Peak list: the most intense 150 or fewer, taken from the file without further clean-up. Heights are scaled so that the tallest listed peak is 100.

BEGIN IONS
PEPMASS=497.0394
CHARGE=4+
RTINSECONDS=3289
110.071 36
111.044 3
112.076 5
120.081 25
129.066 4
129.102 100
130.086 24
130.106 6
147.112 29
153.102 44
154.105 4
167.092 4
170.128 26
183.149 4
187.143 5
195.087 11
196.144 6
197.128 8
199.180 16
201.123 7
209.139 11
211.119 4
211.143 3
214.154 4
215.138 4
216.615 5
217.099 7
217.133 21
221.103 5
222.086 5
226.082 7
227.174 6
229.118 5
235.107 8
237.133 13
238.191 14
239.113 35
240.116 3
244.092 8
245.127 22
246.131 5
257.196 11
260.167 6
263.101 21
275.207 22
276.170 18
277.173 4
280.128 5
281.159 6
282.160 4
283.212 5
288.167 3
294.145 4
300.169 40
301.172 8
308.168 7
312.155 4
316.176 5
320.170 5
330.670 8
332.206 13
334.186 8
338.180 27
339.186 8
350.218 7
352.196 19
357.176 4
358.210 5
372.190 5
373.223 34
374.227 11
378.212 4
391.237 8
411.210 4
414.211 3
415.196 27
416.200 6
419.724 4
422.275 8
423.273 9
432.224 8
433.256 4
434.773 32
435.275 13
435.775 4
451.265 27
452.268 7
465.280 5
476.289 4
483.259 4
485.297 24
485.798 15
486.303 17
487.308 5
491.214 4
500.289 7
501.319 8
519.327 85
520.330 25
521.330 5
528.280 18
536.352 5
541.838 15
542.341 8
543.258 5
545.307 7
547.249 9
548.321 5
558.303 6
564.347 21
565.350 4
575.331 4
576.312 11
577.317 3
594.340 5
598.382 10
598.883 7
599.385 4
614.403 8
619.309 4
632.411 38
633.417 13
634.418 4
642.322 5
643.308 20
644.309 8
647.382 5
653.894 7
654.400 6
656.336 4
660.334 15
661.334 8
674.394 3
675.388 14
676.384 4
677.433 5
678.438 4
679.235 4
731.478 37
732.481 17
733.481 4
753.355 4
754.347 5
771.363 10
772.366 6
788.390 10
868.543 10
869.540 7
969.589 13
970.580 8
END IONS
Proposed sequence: (+43.01)-KFDLDQLITHVLPFKK
Conf.: strong
Modifications: carbamylation on the N-terminus | Protein's organism: Homo sapiens
Peak assignments: 129.102 -> y1-H2O; 519.327 -> y4; 632.411 -> y5; 731.478 -> y6; 110.071 -> imm. H; 373.223 -> internal PFK; 434.773 -> y7++; 147.112 -> y1; 338.180 -> internal THV; 451.265 -> internal ITHV; 520.330 -> y4 M+1; 120.081 -> imm. F; 130.086 -> y1-NH3; 485.297 -> y8++; 275.207 -> y2; 352.196 -> internal ITH; 486.303 -> internal LPFK; 732.481 -> y6 M+1; 485.798 -> y8++ M+1; 541.838 -> y9++; 435.275 -> y7++ M+1; 633.417 -> y5 M+1; 969.589 -> y8; 257.196 -> y2-H2O; 374.227 -> internal PFK M+1; 598.382 -> y10++; 868.543 -> y7; 334.186 -> internal ITH-H2O; 339.186 -> internal THV M+1; 422.275 -> y3; 501.319 -> y4-H2O; 542.341 -> y9++ M+1; 598.883 -> y10++ M+1; 452.268 -> internal ITHV M+1; 869.540 -> y7 M+1; 653.894 -> y11-NH3++; 350.218 -> internal HVL; 130.106 -> y1-H2O M+1; 654.400 -> y11-NH3++ M+1; 260.167 -> y4++; 465.280 -> internal LITH; 521.330 -> y4 M+2; 320.170 -> internal THV-H2O; 358.210 -> internal LPF; 487.308 -> internal LPFK M+1; 634.418 -> y5 M+2; 357.176 -> internal LDQ; 599.385 -> y10++ M+2; 435.775 -> y7++ M+2; 619.309 -> b10-NH3++; 733.481 -> y6 M+2; 476.289 -> y8-H2O++; 491.214 -> internal FDLD

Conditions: The origin of the sample is Homo sapiens. The protease here was trypsin. The spectra were recorded with HCD fragmentation.